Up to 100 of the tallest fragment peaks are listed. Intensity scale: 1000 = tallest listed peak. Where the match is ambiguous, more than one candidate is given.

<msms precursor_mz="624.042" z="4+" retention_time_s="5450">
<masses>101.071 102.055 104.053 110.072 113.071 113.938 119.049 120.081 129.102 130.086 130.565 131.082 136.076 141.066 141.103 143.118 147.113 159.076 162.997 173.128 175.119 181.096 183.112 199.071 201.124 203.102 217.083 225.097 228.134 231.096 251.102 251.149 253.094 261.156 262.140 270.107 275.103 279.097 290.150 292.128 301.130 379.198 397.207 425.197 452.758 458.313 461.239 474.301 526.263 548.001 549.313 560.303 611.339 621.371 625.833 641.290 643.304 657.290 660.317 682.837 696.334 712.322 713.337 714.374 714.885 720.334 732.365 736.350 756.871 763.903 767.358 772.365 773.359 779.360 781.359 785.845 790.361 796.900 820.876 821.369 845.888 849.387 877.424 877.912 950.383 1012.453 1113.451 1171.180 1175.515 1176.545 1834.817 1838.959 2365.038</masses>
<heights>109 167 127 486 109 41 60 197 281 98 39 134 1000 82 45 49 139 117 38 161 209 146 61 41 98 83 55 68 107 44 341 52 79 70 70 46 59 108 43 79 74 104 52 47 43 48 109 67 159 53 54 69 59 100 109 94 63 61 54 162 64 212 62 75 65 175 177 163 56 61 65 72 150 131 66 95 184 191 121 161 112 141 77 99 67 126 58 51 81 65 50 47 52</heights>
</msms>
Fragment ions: 102.055 = immonium E, 110.072 = immonium H, 131.082 = a2, 136.076 = immonium Y, 141.066 = b2-18, 159.076 = b2, 175.119 = y1, 270.107 = b3-18, 425.197 = y7^2+, 526.263 = y4, 641.290 = y5, 712.322 = y6, 820.876 = y14^2+, 849.387 = y7, 877.424 = y15^2+, 1012.453 = y8, 1175.515 = y9
Call: GTESLDHLAGLSHYYHADTSYR
Confidence: 90%
Mods: none | Formula: C109H157N31O37 | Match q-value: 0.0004 | Protein match: Protein piccolo (Pclo, Q9QYX7) | Species: Mus musculus | Residues the ladder does not order: G1-T2, E3-H7, A9-H13, T19-Y21

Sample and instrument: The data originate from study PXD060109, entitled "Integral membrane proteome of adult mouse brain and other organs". The sample was obtained from Mus musculus. Experimental condition: genotype: wild type; material: forebrain; extract: integral membrane fraction (carbonate-extracted); time: adult. The enzyme used for digestion was trypsin.